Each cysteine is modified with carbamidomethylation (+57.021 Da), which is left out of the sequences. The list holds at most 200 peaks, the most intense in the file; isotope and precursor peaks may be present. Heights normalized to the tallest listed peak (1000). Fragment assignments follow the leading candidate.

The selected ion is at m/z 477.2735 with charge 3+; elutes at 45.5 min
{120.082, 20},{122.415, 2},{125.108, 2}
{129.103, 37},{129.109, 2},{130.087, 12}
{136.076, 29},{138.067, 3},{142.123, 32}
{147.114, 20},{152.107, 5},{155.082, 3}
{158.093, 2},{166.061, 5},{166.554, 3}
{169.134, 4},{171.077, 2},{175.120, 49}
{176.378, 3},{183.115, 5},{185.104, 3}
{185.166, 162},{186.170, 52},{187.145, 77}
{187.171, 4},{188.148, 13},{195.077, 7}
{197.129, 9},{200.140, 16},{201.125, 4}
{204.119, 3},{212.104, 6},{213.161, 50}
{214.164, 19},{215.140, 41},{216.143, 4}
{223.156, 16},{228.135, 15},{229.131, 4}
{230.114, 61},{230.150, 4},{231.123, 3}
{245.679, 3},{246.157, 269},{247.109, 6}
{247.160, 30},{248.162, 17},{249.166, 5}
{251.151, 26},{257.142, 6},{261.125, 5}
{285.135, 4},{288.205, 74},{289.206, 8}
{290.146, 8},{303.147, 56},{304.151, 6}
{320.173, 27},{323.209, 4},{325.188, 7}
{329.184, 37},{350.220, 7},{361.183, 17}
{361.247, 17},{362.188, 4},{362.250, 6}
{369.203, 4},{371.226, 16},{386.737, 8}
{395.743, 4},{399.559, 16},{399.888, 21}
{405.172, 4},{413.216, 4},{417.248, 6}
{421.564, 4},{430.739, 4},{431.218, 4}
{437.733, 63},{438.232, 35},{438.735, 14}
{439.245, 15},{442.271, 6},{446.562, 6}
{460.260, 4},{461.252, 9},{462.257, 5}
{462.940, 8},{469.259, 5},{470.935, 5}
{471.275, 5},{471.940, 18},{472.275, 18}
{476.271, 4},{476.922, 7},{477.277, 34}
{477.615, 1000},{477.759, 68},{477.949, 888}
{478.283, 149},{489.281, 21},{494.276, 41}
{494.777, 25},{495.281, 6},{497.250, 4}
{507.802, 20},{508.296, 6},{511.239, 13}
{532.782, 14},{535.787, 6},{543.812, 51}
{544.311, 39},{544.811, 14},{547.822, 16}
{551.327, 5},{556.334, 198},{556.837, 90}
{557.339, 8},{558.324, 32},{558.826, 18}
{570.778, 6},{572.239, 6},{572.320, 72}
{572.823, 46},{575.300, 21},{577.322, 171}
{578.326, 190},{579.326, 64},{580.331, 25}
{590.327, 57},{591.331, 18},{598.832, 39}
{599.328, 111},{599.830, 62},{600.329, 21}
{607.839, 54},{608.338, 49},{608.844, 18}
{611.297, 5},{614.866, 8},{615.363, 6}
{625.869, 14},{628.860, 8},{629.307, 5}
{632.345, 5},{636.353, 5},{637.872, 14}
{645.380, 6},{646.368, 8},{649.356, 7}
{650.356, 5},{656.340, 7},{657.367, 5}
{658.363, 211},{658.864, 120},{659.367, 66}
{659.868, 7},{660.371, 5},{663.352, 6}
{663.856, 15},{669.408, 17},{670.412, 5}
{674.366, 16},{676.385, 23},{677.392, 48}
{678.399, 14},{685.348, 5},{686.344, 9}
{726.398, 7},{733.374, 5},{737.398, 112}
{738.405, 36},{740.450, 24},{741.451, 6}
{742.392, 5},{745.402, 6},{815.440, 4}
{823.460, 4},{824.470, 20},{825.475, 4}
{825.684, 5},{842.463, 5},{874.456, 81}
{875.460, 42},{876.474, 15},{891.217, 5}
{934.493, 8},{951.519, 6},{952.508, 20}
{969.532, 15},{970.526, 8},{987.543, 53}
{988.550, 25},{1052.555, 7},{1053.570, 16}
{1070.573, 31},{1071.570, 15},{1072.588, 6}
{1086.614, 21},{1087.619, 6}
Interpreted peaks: 120.082 [imm. F], 130.087 [y1-NH3], 147.114 [y1], 187.145 [a2], 188.148 [a2 isotope], 197.129 [b2-H2O], 215.140 [b2], 216.143 [b2 isotope], 325.188 [b3-H2O], 369.203 [y6++], 437.733 [y7++], 438.232 [y7++ isotope], 438.735 [y7++ 2nd isotope], 439.245 [y11+++], 442.271 [b4], 470.935 [precursor-H2O+++], 471.275 [precursor-H2O+++ isotope], 494.276 [y8++], 494.777 [y8++ isotope], 495.281 [y8++ 2nd isotope], 543.812 [y9++], 544.311 [y9++ isotope], 544.811 [y9++ 2nd isotope], 598.832 [y10-H2O++], 599.328 [y10-NH3++], 599.830 [y10-NH3++ isotope], 600.329 [y10-NH3++ 2nd isotope], 607.839 [y10++], 608.338 [y10++ isotope], 608.844 [y10++ 2nd isotope], 649.356 [y11-H2O++], 658.363 [y11++], 658.864 [y11++ isotope], 659.367 [y11++ 2nd isotope], 659.868 [y11++ 3rd isotope], 737.398 [y6], 738.405 [y6 isotope], 874.456 [y7], 875.460 [y7 isotope], 969.532 [y8-H2O], 987.543 [y8], 988.550 [y8 isotope], 1086.614 [y9], 1087.619 [y9 isotope]
Peptide: ITQVLHFTKDVK via the M+1 peak (leaning, 80%)

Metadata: The sample was obtained from Homo sapiens. Recorded for this sample: strain: MDA-MB-231 bone tropic 1833 subclone; material: conditioned medium (secretome); treatment: hypoxia (1% oxygen); time: 24 h; medium: serum-free DMEM; method: label-free. Proteins were cut into peptides with trypsin. Fragmentation | HCD.